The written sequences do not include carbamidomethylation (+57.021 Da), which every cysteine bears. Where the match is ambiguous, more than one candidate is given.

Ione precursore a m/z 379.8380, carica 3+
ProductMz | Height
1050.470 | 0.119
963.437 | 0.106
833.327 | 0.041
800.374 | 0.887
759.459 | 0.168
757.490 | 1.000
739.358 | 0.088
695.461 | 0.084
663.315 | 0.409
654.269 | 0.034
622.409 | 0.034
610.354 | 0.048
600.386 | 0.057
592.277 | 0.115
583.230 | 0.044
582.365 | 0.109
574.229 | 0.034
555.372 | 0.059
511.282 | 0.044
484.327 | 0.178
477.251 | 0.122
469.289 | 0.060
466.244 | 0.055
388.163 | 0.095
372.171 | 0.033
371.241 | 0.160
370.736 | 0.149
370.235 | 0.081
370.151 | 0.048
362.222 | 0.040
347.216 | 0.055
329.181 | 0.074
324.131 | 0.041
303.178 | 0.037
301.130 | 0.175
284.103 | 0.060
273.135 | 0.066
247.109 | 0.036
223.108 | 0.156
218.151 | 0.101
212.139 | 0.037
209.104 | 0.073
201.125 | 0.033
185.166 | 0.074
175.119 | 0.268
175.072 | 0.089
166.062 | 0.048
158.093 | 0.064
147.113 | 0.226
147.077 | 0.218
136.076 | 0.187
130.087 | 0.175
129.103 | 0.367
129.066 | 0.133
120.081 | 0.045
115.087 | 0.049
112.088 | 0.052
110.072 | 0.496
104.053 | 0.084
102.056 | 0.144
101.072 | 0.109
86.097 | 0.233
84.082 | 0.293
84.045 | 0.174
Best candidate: SSYHADMQAK, 0.99
Modifications: none
Chemical formula: C47H72N14O17S
Precursor error: +0.1 ppm
Share of listed intensity explained: 51%
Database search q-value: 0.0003
Measured neutral mass: 1136.492 Da
Ions assigned: 147.113 (y_1); 218.151 (y_2); 477.251 (y_4); 592.277 (y_5); 663.315 (y_6); 800.374 (y_7); 963.437 (y_8); 1050.470 (y_9); 175.072 (b_2); 129.103 (y_1-H2O); 130.087 (y_1-NH3); 201.125 (y_2-NH3); 329.181 (y_3-NH3); 147.077 (a_2); 324.131 (int. HAD); 370.151 (int. SYH-H2O); 388.163 (int. SYH); 84.045 (Imm-Q-NH3); 84.082 (Imm-K-NH3); 101.072 (Imm-Q); 104.053 (Imm-M); 110.072 (Imm-H); 136.076 (Imm-Y)

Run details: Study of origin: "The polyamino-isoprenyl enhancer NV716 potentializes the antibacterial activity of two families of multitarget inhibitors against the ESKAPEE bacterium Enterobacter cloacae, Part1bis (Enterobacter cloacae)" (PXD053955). Sample from Enterobacter cloacae. The study tests whether the membrane-permeabilizing enhancer NV716 lets oxadiazolone (OX) and cyclipostin/cyclophostin (CyC) inhibitors act on Enterobacter cloacae. It identifies their protein targets by click-chemistry activity-based protein profiling. Cultures were treated with alkyne probes iBPyneOX or CyC32yne plus NV716, or DMSO plus NV716 as the control. Biotin-clicked proteins were enriched on streptavidin and compared by label-free quantification. Recorded for this sample: strain: ATCC 23355; material: cell lysate; extract: streptavidin enrichment of click-labelled proteins. The digestion used trypsin. Recorded on Q Exactive Plus. Fragment m/z values are singly charged equivalents where a charge could be assigned, and as recorded otherwise.